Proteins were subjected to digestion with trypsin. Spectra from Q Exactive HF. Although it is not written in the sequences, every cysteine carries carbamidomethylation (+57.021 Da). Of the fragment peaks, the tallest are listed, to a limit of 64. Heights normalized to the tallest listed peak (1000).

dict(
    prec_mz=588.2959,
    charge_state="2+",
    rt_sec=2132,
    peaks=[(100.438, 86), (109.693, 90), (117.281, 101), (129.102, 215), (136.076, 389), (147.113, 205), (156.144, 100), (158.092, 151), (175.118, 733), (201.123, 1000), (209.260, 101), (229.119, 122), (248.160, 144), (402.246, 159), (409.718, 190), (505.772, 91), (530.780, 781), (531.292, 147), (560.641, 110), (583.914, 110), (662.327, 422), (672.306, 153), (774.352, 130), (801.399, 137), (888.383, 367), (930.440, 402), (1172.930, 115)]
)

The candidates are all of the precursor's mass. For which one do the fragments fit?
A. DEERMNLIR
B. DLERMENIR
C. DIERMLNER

Select B (DLERMENIR). Totals of matched b and y ions: 3 for A, 9 for B and 6 for C.

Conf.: almost certain
Explained peaks: 175.118 (y1+) | 402.246 (y3+) | 531.292 (y4+) | 662.327 (y5+) | 409.718 (y6++) | 530.780 (y8++) | 229.119 (b2+) | 774.352 (b6+) | 888.383 (b7+) | 158.092 (y1-NH3+) | 801.399 (y6-NH3+) | 930.440 (y7-NH3+) | 201.123 (a2+)